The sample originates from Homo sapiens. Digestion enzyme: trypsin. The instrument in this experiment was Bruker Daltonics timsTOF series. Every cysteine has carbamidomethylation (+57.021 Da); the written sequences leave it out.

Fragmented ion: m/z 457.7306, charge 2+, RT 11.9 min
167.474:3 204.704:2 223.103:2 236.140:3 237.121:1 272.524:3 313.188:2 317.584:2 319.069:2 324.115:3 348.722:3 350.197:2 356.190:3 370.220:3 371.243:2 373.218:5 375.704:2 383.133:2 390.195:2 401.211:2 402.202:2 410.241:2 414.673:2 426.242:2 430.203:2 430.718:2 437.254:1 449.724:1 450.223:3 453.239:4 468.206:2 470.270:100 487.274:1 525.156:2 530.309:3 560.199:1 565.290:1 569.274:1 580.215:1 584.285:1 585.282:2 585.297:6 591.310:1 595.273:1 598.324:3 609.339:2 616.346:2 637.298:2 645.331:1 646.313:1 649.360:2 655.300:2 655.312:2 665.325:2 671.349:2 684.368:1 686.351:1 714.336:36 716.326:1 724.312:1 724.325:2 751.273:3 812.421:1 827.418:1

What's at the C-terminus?
Arginine, written R.

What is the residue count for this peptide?
8 residues in total.

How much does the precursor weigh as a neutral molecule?
With 1.00728 as the proton mass, (m/z − 1.00728) × 2 = 913.447 Da.

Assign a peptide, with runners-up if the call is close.
#1 SLEDPPTR | 99%

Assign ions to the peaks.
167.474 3 none
204.704 2 none
223.103 2 none
236.140 3 none
237.121 1 none
272.524 3 none
313.188 2 none
317.584 2 none
319.069 2 none
324.115 3 none
348.722 3 none
350.197 2 none
356.190 3 y3-NH3
370.220 3 none
371.243 2 none
373.218 5 y3
375.704 2 none
383.133 2 none
390.195 2 none
401.211 2 none
402.202 2 none
410.241 2 none
414.673 2 none
426.242 2 none
430.203 2 none
430.718 2 none
437.254 1 none
449.724 1 none
450.223 3 none
453.239 4 y4-NH3
468.206 2 none
470.270 100 y4
487.274 1 none
525.156 2 none
530.309 3 none
560.199 1 none
565.290 1 none
569.274 1 none
580.215 1 none
584.285 1 none
585.282 2 none
585.297 6 y5
591.310 1 none
595.273 1 none
598.324 3 none
609.339 2 none
616.346 2 none
637.298 2 none
645.331 1 none
646.313 1 none
649.360 2 none
655.300 2 none
655.312 2 none
665.325 2 none
671.349 2 none
684.368 1 none
686.351 1 none
714.336 36 y6
716.326 1 none
724.312 1 none
724.325 2 none
751.273 3 none
812.421 1 none
827.418 1 y7